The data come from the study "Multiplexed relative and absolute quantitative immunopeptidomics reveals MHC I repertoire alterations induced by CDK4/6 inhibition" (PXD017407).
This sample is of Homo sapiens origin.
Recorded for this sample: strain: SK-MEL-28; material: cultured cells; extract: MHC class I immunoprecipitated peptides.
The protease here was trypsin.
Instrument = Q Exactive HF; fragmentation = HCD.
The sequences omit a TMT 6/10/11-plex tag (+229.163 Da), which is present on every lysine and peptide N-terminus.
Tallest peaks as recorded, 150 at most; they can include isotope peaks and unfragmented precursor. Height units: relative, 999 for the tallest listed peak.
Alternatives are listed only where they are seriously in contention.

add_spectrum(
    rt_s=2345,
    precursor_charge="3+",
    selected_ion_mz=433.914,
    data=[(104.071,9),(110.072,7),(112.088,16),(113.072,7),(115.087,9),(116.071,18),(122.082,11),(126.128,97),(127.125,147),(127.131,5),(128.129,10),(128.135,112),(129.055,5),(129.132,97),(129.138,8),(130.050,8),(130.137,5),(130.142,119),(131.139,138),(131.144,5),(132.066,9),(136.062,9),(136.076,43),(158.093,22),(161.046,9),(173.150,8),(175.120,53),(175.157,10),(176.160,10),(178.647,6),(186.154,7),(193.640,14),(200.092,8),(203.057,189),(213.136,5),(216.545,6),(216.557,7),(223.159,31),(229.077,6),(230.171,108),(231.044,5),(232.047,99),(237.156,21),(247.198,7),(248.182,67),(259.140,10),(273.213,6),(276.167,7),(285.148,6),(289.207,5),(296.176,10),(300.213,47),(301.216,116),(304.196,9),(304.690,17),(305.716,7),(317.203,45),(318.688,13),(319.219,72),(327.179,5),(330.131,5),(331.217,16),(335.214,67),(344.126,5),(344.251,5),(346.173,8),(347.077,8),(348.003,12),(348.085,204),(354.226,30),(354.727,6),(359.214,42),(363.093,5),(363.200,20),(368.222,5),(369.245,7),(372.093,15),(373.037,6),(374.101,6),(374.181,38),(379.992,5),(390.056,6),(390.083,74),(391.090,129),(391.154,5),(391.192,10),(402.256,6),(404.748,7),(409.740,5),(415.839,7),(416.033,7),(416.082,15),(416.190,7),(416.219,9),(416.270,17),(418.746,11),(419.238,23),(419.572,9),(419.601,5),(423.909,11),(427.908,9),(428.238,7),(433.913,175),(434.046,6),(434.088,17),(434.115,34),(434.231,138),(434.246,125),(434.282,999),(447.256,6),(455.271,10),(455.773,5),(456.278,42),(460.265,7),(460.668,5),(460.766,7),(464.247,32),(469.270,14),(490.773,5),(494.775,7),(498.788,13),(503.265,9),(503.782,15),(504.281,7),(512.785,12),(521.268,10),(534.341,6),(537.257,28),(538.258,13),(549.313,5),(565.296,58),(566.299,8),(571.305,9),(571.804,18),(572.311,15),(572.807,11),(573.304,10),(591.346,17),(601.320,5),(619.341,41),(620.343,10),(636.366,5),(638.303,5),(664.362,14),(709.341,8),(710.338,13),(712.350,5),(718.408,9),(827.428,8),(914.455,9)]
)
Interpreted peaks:
immonium R-NH3: 112.088
tag reporter: 126.128
tag reporter: 127.125
tag reporter: 127.131
tag reporter: 128.129
tag reporter: 128.135
tag reporter: 129.132
tag reporter: 129.138
tag reporter: 130.137
tag reporter: 130.142
tag reporter: 131.139
tag reporter: 131.144
immonium Y: 136.076
y1-NH3: 158.093
y1: 175.120
b1++: 193.640
intact tag: 230.171
b2++: 237.156
y2-NH3: 259.140
y2: 276.167
b3++: 318.688
y3-NH3: 346.173
b4-H2O++: 359.214
y3: 363.200
b4++: 368.222
b5-H2O++: 409.740
b5++: 418.746
p-H2O+++: 427.908
p+++: 433.913
b2-NH3: 456.278
b6-H2O++: 460.265
b6-H2O++ iso1: 460.766
y4: 464.247
b6++: 469.270
b7-H2O++: 503.782
b7-H2O++ iso1: 504.281
b7++: 512.785
y5: 565.296
y5 iso1: 566.299
b3-NH3: 619.341
b3-NH3 iso1: 620.343
b3: 636.366
y6: 664.362
b4-NH3: 718.408
y7: 827.428
y8: 914.455
Call: RSYVTTSTR
How sure: almost certain
Other contenders: nothing close
Modified residues: only the fixed ones; Share of listed intensity explained: 33%; Cleavages seen: 8 of 8; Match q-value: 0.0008; Protein: Vimentin (VIM, P08670); Organism: Homo sapiens; Peptide ends: one end was not made by the enzyme